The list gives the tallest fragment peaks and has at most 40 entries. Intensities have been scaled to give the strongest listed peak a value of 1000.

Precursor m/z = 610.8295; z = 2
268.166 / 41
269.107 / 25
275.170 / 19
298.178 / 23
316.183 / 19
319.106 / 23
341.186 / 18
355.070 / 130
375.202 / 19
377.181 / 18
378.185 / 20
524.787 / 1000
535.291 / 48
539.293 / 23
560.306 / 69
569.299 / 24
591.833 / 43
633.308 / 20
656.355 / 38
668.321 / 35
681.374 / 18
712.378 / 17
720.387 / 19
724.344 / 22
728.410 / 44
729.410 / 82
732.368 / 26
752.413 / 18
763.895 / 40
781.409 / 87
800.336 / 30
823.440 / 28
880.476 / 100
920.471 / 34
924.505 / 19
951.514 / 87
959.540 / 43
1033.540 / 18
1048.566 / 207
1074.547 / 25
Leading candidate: TAPAVLEELGAK with a sodium ion in place of a proton (+21.982 Da); the site is not settled
Certainty: 90%
Alternative assignments: none
Protein's organism: Myxococcus xanthus
Precursor neutral mass: 1219.644 Da
Assignments:
268.166,internal PAV
275.170,y3
341.186,b4
524.787,y10(2+)
560.306,y11(2+)
668.321,y6
781.409,y7
880.476,y8
951.514,y9
1048.566,y10
1074.547,b11

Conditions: Sample organism: Myxococcus xanthus DK 1622. Sample conditions: strain: DK1622 background; material: cells. Digest: trypsin. The peptide ions were fragmented by HCD; the mass spectrometer was Orbitrap Exploris 480.